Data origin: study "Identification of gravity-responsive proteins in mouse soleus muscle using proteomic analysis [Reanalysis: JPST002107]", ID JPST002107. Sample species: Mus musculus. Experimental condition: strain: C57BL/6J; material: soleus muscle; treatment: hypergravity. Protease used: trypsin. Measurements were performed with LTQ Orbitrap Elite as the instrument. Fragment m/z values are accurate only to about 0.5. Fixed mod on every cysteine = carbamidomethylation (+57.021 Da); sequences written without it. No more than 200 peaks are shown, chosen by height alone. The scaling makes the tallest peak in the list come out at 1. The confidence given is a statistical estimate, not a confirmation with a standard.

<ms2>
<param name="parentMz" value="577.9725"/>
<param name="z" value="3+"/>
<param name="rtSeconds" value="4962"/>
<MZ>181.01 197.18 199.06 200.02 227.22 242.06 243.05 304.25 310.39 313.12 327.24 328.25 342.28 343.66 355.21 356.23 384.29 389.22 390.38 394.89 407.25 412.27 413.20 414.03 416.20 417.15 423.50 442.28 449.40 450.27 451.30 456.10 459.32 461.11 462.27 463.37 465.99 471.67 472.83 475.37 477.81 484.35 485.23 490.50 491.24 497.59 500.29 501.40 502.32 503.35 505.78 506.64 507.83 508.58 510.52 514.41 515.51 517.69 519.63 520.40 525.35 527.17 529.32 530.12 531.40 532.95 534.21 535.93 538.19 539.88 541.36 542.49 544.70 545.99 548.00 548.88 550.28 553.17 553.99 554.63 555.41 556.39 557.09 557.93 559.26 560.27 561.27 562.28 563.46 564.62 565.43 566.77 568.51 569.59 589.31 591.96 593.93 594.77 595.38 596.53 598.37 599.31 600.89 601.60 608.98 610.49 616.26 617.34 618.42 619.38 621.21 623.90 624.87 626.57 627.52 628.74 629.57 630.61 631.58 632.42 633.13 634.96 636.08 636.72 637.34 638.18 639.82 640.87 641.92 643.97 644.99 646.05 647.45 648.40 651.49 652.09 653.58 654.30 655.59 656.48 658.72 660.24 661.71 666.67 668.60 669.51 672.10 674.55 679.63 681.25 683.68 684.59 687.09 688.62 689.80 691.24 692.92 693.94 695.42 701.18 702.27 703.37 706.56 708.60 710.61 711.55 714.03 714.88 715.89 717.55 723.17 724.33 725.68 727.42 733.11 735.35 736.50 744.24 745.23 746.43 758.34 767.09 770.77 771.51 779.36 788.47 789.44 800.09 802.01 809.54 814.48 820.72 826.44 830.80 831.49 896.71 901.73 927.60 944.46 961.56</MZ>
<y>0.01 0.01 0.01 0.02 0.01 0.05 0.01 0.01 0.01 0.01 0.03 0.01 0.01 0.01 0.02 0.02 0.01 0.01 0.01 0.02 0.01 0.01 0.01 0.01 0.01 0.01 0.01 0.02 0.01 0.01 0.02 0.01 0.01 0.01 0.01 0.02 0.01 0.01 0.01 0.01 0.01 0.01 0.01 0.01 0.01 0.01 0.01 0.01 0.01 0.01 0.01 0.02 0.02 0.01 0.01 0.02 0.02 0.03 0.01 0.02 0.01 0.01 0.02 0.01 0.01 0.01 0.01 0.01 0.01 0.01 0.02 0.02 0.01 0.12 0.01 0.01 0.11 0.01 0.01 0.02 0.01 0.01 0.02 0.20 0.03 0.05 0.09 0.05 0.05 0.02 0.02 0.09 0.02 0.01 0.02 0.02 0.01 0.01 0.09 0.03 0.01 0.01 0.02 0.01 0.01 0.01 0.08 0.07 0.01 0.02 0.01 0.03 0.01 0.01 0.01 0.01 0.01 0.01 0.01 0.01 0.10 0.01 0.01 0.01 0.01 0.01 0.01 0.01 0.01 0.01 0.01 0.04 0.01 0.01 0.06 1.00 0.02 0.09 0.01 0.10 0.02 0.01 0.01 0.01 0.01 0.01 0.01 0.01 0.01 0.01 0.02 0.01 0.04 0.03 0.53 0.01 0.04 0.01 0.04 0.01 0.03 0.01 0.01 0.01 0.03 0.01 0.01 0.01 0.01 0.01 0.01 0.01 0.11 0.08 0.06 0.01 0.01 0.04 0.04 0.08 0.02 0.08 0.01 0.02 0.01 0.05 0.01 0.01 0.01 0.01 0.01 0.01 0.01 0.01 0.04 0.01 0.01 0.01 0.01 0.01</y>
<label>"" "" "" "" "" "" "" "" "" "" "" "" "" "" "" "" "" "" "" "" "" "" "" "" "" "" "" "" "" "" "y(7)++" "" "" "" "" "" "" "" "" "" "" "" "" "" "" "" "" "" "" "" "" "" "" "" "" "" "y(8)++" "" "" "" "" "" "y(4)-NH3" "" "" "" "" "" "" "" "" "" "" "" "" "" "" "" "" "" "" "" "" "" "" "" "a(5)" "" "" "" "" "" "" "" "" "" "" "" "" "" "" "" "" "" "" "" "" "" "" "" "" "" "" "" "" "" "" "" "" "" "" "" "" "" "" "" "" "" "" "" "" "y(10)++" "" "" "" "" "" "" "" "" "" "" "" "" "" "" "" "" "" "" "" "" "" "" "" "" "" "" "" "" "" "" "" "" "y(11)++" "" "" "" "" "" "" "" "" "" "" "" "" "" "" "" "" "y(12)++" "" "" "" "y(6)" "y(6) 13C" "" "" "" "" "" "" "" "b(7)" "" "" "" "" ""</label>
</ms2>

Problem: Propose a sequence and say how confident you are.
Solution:
  AQLEFNQIK(carb)AEIER (confidence 90%)

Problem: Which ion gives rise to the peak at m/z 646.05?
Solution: m/z 646.05: y(10)++, the last 10 residues (FNQIKAEIER), charge 2+.

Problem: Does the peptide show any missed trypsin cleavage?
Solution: No, none.

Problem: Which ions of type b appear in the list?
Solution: b7.

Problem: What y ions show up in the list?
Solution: y6, y7, y8, y10, y11 and y12.